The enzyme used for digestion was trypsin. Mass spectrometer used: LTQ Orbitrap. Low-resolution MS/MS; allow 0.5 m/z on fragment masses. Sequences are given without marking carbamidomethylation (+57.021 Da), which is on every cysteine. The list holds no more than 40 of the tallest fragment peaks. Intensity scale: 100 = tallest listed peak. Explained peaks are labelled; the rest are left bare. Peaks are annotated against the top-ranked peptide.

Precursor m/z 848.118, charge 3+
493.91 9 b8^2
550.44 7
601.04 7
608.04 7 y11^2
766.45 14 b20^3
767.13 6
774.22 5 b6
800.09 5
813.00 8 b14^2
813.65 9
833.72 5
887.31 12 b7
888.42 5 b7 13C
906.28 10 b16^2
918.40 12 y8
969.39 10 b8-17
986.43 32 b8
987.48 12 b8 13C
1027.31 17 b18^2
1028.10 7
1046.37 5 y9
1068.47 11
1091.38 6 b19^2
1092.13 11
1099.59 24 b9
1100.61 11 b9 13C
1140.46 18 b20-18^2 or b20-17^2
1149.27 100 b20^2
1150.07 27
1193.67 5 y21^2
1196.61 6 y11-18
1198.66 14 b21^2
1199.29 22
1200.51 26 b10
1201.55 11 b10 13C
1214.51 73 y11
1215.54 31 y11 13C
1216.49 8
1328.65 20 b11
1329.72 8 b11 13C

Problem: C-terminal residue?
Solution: Lysine (K).

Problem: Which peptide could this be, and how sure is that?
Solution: RPTCCVLVLTKPAKGELEEDVK
Estimated confidence: 0.99